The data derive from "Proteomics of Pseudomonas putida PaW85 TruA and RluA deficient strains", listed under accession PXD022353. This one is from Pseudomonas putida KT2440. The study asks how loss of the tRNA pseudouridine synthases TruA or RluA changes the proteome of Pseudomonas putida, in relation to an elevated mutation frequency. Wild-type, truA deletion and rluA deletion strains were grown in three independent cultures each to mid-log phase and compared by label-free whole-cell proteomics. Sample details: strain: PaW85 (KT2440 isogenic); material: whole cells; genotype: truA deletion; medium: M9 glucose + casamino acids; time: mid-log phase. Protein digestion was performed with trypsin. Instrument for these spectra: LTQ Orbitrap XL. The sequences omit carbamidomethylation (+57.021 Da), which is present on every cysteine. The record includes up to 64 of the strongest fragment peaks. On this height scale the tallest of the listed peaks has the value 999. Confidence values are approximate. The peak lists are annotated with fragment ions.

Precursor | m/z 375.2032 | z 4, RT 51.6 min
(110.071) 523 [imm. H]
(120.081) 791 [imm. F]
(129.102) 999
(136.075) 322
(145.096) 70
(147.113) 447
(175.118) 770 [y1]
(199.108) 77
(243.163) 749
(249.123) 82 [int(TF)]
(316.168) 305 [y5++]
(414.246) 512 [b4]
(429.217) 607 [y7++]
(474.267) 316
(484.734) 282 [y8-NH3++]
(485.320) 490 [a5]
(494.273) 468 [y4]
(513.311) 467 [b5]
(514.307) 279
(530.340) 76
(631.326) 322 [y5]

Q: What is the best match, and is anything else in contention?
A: LRGSVQPEHTFAR
Confidence in the match: almost certain

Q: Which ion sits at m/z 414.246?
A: Peak m/z 414.246 -> b4: the first 4 residues (LRGS), charge 1+.

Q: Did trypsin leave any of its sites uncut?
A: 1 skipped, after R2.